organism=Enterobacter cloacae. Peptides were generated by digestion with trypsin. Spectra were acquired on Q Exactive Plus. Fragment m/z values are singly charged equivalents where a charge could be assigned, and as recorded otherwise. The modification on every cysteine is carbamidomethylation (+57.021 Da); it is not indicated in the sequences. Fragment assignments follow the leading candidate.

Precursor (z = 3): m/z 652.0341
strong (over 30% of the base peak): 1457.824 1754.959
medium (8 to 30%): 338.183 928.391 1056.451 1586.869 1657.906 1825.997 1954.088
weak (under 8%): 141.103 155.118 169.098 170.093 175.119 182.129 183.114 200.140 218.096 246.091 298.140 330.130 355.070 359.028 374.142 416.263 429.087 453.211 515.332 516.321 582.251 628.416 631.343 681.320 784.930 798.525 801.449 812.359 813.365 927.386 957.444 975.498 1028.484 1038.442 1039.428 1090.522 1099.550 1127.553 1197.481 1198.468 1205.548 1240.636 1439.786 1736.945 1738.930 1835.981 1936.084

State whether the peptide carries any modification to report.
No modifications to list.

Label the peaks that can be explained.
y1 +R 175.119 | y4 +AIG 416.263 | y5 +V 515.332 | y6 +L 628.416 | y8 +AV 798.525 | y13 1457.824 | y14 +E 1586.869 | y15 +A 1657.906 | y16 +P 1754.959 | y17 +A 1825.997 | b2 +KA 200.140 | y14-H2O++ 784.930 | y16-H2O 1736.945 | b2-H2O 182.129 | b2-NH3 183.114 | parent 1954.088 | internal-AP-CO 141.103 | internal-AP 169.098 | internal-PAE 298.140

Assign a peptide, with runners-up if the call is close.
KAPAEPQRYDAVLVAIGR (secure)

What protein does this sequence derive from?
Dihydrolipoyl dehydrogenase (lpdA, A0A7H8UKG2), residues 256 to 273.

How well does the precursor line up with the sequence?
The m/z should be 652.0338 in theory, so the error is +0.4 ppm.

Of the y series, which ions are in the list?
y1, y4, y5, y6, y8, y13, y14, y15, y16 and y17.

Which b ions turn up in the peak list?
b2.